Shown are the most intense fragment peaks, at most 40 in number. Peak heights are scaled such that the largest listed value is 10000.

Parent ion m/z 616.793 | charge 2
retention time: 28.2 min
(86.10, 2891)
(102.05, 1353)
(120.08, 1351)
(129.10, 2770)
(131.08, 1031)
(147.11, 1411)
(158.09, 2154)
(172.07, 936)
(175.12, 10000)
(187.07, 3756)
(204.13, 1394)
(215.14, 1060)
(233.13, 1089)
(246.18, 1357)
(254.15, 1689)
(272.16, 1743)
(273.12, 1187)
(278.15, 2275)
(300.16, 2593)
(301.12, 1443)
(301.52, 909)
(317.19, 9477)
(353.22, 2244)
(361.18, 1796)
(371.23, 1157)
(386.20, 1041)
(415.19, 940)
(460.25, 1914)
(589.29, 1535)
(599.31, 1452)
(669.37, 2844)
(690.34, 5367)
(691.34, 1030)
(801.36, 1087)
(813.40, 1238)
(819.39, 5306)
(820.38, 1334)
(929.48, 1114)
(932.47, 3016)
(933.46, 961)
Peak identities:
mz,ion
175.12,y1+
361.18,y3+
460.25,y4+
589.29,y5+
690.34,y6+
819.39,y7+
932.47,y8+
172.07,b3+
301.12,b4+
158.09,y1-NH3+
273.12,y2-NH3+
187.07,GE internal
300.16,GEL internal
86.10,L/I immonium
102.05,E immonium
Hits:
* GGGELETEVADR - confident, 99%
PTMs: none | Explained intensity: 51% | Bonds covered: 8 of 11 | From protein: Histidine phosphatase family protein (OGH68_11690, A0ABY6IL96) | Position in protein: 129-140

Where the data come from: Derived from Streptomyces peucetius subsp. caesius. Digestion was done with trypsin. Setup: Q Exactive HF, HCD.